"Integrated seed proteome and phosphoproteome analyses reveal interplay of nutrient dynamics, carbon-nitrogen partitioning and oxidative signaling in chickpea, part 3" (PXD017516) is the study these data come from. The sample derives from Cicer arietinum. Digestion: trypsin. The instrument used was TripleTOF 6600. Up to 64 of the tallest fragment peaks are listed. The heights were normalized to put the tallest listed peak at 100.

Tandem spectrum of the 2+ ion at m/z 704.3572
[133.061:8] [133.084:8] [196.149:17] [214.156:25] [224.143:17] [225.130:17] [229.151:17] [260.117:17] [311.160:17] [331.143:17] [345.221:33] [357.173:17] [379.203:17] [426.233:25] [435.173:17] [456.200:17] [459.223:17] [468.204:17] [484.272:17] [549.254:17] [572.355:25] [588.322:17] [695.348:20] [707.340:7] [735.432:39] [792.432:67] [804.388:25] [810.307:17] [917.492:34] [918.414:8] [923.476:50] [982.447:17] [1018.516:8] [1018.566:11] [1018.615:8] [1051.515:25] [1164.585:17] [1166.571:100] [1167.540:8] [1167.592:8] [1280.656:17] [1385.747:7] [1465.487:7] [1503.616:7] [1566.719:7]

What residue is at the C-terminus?
R = arginine.

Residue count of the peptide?
Its length is 12 residues.

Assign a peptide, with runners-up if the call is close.
QLDQMGYNIGIR, firm

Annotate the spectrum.
214.156 (a2) | 224.143 (b2-H2O) | 345.221 (y3) | 357.173 (b3) | 468.204 (b4-NH3) | 572.355 (y5) | 695.348 (parent-H2O^2) | 792.432 (y7) | 923.476 (y8) | 1051.515 (y9) | 1166.571 (y10)